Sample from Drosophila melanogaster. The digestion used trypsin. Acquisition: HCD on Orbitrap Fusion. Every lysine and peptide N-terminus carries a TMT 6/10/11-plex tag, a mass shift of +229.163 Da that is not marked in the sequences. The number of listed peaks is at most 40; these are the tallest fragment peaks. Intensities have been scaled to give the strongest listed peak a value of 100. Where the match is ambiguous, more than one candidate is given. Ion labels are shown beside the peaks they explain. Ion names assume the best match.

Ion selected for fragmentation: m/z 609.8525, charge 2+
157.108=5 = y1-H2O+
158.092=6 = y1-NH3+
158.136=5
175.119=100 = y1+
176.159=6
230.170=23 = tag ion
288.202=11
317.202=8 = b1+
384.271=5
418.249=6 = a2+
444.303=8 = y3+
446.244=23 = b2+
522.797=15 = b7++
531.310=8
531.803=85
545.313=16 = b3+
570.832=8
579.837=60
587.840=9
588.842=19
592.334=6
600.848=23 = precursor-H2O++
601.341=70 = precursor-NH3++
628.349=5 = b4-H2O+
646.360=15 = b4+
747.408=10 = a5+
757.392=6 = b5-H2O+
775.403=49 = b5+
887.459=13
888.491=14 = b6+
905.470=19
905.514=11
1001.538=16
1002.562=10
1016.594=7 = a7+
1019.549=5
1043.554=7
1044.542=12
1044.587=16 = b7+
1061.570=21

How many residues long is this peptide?
8 residues.

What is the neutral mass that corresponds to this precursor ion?
From (m/z − 1.00728) × 2 we get 1217.690 Da.

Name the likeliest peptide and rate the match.
SEVTELRR, probability 95%

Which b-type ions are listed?
b1, b2, b3, b4, b5, b6 and b7.